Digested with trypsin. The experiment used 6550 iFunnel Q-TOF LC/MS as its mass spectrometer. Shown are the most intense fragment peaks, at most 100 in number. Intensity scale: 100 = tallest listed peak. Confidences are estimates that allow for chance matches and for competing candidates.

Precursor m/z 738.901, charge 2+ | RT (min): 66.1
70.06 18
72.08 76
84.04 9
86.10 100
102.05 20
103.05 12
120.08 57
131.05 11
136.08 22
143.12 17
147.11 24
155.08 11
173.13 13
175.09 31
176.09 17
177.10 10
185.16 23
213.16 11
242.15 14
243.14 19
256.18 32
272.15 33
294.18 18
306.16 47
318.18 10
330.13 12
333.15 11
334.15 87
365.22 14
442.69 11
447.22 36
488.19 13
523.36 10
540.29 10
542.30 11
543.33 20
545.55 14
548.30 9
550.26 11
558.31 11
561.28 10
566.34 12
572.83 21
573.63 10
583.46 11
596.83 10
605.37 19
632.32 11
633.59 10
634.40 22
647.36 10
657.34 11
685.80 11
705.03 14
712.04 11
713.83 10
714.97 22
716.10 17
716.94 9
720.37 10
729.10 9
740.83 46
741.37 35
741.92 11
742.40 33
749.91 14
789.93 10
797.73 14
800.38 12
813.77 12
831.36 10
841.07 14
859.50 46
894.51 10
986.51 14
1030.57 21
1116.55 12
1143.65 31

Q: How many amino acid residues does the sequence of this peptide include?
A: A total of 14 residues.

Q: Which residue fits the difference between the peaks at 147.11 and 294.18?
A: The gap comes to 147.07. The residue that fits is phenylalanine (F), residue mass 147.07.

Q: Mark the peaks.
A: y(1)+ +K 147.11, y(2)+ +F 294.18, y(3)+ +A 365.22, y(9)+ 859.50, y(11)+ +GN 1030.57, y(12)+ +L 1143.65, b(2)+ +FW 334.15, a(2)+ 306.16, int AGL 242.15, int VAF 318.18, imm P 70.06, imm V 72.08, imm L/I 86.10, imm F 120.08

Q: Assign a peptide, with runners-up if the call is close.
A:
1. FWLGNPGAGLVAFK [high]